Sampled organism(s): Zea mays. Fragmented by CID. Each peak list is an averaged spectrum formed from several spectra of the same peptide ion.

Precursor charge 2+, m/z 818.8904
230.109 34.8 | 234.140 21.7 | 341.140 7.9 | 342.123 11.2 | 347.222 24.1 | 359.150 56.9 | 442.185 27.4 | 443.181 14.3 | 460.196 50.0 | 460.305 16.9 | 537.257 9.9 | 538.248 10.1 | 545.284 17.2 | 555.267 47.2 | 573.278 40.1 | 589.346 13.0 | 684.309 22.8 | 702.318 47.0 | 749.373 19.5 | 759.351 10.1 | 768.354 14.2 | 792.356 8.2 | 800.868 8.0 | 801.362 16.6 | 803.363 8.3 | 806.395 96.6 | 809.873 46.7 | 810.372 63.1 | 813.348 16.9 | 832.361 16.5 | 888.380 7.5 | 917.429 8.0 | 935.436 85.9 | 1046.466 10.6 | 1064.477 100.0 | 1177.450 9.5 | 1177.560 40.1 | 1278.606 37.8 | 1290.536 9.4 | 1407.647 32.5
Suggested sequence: TQETLEEGC(cam)ELISK
ID confidence: near certain, 99%
PTMs: carbamidomethylation on C9 | Elemental formula: C67H113N17O28S | Monoisotopic mass: 1635.7662 Da | Share of listed intensity explained: 93% | Backbone bonds with an ion: 12 of 13
Fragment ions: 234.140 = y2 | 347.222 = y3 | 460.305 = y4 | 589.346 = y5 | 749.373 = y6 | 806.395 = y7 | 935.436 = y8 | 1064.477 = y9 | 1177.560 = y10 | 1278.606 = y11 | 1407.647 = y12 | 768.354 = y13 2+ | 230.109 = b2 | 359.150 = b3 | 460.196 = b4 | 573.278 = b5 | 702.318 = b6 | 888.380 = b8 | 1177.450 = b10 | 1290.536 = b11 | 917.429 = y8-H2O | 1046.466 = y9-H2O | 759.351 = y13-H2O 2+ | 341.140 = b3-H2O | 342.123 = b3-NH3 | 442.185 = b4-H2O | 555.267 = b5-H2O | 684.309 = b6-H2O | 813.348 = b7-H2O | 545.284 = a5 | 809.873 = precursor-H2O 2+ | 810.372 = precursor-NH3 2+ | 443.181 = b4-H2O 13C